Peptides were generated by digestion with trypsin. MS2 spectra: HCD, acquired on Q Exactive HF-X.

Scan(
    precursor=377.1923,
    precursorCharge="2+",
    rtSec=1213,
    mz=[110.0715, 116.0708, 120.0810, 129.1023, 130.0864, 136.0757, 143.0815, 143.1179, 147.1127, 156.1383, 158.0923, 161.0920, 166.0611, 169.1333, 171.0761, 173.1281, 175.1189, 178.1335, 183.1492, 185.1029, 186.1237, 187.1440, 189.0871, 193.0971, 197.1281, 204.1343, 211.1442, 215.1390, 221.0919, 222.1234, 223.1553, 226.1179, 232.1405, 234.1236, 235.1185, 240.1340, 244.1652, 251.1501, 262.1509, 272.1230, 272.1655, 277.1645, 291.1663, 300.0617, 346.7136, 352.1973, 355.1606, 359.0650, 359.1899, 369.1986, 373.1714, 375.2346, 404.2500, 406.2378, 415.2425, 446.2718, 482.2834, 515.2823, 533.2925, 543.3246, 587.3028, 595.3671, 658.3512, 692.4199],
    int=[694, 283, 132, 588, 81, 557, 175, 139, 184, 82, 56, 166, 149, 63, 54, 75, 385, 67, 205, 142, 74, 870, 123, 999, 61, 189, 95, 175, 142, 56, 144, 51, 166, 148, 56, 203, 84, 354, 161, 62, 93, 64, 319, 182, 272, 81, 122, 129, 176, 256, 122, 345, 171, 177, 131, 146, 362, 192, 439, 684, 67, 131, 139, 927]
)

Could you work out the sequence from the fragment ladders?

Given a precursor m/z of 377.1923 and a charge of 2+, the neutral mass equals 752.370 Da.

y ladder, read from the C-terminal end, beginning with water plus a proton (19.018):
y1 147.1127: +128.0949 = K
y2 204.1343: +57.0216 = G
y3 291.1663: +87.0320 = S
y4 404.2500: +113.0837 = L/I
y5 533.2925: +129.0425 = E
Step from the last y ion to MH+: 220.08 = tentatively G + Y, order unknown

That gives {220.08}ELSGK; these steps do not settle the rest. I and L are not distinguished.

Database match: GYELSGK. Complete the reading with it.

The gap of 220.08 is GY, calculated 220.085.
The whole peptide comes to 752.370 Da, against 752.370 measured.

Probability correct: 0.99
Peaks accounted for:
129.10: y1-H2O
130.09: y1-NH3
136.08: imm. Y
147.11: y1
186.12: y2-H2O
193.10: a2
204.13: y2
221.09: b2
291.17: y3
404.25: y4
515.28: y5-H2O
533.29: y5
Likely co-fragmented peptide: TIEKDPALSR, 3+, precursor 377.21. Ions: y1 175.12, b2 215.14, y2 262.15, y3 375.23, y4 446.27, y5 543.32, b5 587.30, y6 658.35